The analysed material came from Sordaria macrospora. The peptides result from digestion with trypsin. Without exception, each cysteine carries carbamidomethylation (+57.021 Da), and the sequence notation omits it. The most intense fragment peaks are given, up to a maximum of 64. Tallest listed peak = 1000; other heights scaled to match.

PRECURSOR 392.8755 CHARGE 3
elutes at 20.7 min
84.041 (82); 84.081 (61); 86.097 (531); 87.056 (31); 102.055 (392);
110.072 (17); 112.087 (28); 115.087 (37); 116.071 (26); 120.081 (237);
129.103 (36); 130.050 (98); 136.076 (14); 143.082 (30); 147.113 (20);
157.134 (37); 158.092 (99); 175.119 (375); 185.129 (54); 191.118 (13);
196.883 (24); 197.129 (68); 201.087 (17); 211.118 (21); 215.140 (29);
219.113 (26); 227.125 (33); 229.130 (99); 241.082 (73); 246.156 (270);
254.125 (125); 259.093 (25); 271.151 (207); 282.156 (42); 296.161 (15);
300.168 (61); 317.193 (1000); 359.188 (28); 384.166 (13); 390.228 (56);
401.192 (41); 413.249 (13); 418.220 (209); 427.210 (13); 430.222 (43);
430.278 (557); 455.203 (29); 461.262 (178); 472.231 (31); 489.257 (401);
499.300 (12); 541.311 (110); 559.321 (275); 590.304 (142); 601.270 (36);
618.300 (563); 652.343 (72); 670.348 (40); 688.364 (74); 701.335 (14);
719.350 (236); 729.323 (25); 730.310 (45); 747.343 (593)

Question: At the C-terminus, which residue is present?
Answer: Arginine (R)

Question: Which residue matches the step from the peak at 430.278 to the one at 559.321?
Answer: They sit 129.043 apart, and that matches glutamate (E) (residue mass 129.043).

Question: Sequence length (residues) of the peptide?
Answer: Its length is 10 residues.

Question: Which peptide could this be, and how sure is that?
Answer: NRFAEELAAR
Confidence in the match: very high
Alternatives: none

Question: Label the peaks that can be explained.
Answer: 175.119 -> y1+, 246.156 -> y2+, 317.193 -> y3+, 430.278 -> y4+, 559.321 -> y5+, 688.364 -> y6+, 271.151 -> b2+, 418.220 -> b3+, 489.257 -> b4+, 618.300 -> b5+, 747.343 -> b6+, 158.092 -> y1-NH3+, 229.130 -> y2-NH3+, 300.168 -> y3-NH3+, 413.249 -> y4-NH3+, 541.311 -> y5-H2O+, 670.348 -> y6-H2O+, 254.125 -> b2-NH3+, 401.192 -> b3-NH3+, 472.231 -> b4-NH3+, 601.270 -> b5-NH3+, 730.310 -> b6-NH3+, 87.056 -> a1+, 390.228 -> a3+, 461.262 -> a4+, 590.304 -> a5+, 719.350 -> a6+, 115.087 -> int(AA-CO), 143.082 -> int(AA), 157.134 -> int(LA-CO), 185.129 -> int(LA), 191.118 -> int(FA-CO), 201.087 -> int(AE), 219.113 -> int(FA), 241.082 -> int(EE-H2O), 259.093 -> int(EE), 86.097 -> imm L/I, 102.055 -> imm E, 112.087 -> imm R-NH3, 120.081 -> imm F

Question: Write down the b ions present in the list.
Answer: b2, b3, b4, b5 and b6.

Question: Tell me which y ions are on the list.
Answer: y1, y2, y3, y4, y5 and y6.

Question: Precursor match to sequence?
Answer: The m/z calculates to 392.8755, so the error is 0.0 ppm.